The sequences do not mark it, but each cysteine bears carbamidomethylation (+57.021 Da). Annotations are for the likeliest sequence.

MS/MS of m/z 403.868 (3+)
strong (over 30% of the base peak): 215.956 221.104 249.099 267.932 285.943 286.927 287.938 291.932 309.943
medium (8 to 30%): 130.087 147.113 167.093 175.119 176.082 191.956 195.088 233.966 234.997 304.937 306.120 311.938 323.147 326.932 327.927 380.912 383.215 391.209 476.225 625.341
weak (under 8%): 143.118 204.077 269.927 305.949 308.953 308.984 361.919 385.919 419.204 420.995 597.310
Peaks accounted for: y1 (147.113); y5 (597.310); b2 (249.099); b3 (306.120); b4 (419.204); b5 (476.225); y1-NH3 (130.087); a2 (221.104); a4 (391.209); GHQ internal (323.147)
Hits: {"(-17.03)-QHGLGHGHQQK": "99%"}
Formula: C51H76N20O15
Explained intensity: 26%
Bonds covered: 6 of 10
Source protein: Thiol proteinase inhibitor (KNG1, A0A5F5PUE2)
Location: 470-480
Organism: Equus caballus
Measured neutral mass: 1208.582 Da

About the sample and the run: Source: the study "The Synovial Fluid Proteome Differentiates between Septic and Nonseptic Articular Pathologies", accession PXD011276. The analysed material came from Equus caballus. Proteins were proteolysed with trypsin. The instrument in this experiment was Q Exactive.